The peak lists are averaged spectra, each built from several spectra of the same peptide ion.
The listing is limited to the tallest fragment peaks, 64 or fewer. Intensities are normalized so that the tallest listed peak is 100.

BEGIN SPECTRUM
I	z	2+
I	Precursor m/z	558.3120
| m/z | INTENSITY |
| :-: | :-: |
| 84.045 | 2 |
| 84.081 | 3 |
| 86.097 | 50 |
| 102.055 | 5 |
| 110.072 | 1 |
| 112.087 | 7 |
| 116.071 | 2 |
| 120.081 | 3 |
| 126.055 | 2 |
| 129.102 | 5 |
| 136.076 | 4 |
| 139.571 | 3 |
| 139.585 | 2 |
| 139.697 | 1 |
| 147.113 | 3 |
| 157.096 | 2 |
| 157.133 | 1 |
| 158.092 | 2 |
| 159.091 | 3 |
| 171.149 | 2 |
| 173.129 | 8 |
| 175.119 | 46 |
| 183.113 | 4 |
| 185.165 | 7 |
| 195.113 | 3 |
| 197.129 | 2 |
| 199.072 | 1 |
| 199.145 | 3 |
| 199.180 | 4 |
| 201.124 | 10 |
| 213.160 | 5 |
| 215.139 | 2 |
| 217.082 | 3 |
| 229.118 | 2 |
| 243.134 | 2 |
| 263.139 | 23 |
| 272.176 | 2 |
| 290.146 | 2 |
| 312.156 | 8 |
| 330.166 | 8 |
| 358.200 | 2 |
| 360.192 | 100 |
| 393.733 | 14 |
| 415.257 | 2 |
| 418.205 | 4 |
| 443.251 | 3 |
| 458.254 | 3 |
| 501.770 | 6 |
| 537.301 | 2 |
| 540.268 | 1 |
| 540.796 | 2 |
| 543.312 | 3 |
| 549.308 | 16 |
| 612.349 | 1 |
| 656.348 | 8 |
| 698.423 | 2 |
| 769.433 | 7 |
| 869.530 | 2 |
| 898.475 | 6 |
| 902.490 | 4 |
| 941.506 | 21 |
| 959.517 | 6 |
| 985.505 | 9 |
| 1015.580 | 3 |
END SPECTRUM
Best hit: LSELVRQDR
Confidence: high
Molecular formula: C46H82N16O16
Calculated mass: 1114.6095 Da
Matched intensity: 58%
From protein: Large ribosomal subunit protein uL4 (rplD, P60723)
Residues: 109-117
Species: Escherichia coli
Fragment annotation:
  175.119 y1
  290.146 y2
  418.205 y3
  393.733 y6(2+)
  458.254 y7(2+)
  501.770 y8(2+)
  201.124 b2
  330.166 b3
  443.251 b4
  698.423 b6
  941.506 b8
  158.092 y1-NH3
  656.348 y5-NH3
  769.433 y6-NH3
  898.475 y7-NH3
  985.505 y8-NH3
  183.113 b2-H2O
  312.156 b3-H2O
  173.129 a2
  415.257 a4
  549.308 p-H2O(2+)
  185.165 int LV-CO
  199.072 int SE-H2O
  213.160 int LV
  215.139 int EL-CO
  217.082 int SE
  243.134 int EL
  84.045 E-H2O immonium
  86.097 L/I immonium
  102.055 E immonium
  112.087 R-NH3 immonium

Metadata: Derived from Escherichia coli. Fragmentation technique: HCD.